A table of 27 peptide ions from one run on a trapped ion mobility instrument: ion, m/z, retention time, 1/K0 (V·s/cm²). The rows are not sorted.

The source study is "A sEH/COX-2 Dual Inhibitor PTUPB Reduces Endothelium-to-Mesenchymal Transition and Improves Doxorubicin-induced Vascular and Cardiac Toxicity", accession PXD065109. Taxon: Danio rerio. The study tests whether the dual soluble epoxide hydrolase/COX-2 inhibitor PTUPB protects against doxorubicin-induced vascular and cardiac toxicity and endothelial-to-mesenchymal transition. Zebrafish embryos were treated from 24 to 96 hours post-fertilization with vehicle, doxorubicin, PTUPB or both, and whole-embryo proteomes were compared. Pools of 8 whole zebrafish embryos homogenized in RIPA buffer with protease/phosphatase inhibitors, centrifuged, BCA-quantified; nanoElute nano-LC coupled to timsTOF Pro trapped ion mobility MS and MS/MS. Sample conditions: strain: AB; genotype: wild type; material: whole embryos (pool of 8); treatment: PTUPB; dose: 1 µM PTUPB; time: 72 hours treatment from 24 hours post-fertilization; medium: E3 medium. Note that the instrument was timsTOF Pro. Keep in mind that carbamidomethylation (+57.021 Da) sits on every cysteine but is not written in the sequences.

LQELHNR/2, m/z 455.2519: 17.8 min, 1/K0 0.801
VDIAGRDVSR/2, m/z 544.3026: 24.4 min, 1/K0 0.879
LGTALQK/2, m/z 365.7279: 21.8 min, 1/K0 0.693
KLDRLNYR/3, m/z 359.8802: 22.1 min, 1/K0 0.696
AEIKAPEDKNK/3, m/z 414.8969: 17.9 min, 1/K0 0.712
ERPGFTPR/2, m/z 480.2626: 21.4 min, 1/K0 0.791
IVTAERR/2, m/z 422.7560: 16.0 min, 1/K0 0.755
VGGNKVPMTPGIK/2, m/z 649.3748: 28.1 min, 1/K0 0.928
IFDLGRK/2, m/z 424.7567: 29.2 min, 1/K0 0.784
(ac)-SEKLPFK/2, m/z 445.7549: 32.3 min, 1/K0 0.813
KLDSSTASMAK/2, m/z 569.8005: 20.0 min, 1/K0 0.861
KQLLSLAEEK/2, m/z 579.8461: 30.6 min, 1/K0 0.892
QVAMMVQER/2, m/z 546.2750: 28.2 min, 1/K0 0.845
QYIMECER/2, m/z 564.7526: 26.0 min, 1/K0 0.880
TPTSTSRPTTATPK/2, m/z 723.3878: 19.1 min, 1/K0 0.994
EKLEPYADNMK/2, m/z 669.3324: 25.9 min, 1/K0 0.939
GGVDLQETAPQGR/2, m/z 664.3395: 26.4 min, 1/K0 0.907
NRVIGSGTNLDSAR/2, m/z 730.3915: 24.5 min, 1/K0 0.945
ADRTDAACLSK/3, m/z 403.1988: 19.2 min, 1/K0 0.688
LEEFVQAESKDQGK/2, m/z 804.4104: 26.9 min, 1/K0 1.052
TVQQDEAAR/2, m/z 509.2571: 15.9 min, 1/K0 0.796
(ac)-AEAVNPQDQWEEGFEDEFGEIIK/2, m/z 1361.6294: 65.8 min, 1/K0 1.297
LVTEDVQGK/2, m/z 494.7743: 22.5 min, 1/K0 0.800
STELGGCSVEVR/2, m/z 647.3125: 28.2 min, 1/K0 0.923
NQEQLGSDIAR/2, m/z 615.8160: 25.7 min, 1/K0 0.879
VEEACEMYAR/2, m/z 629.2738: 25.2 min, 1/K0 0.890
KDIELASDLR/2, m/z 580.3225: 30.3 min, 1/K0 0.893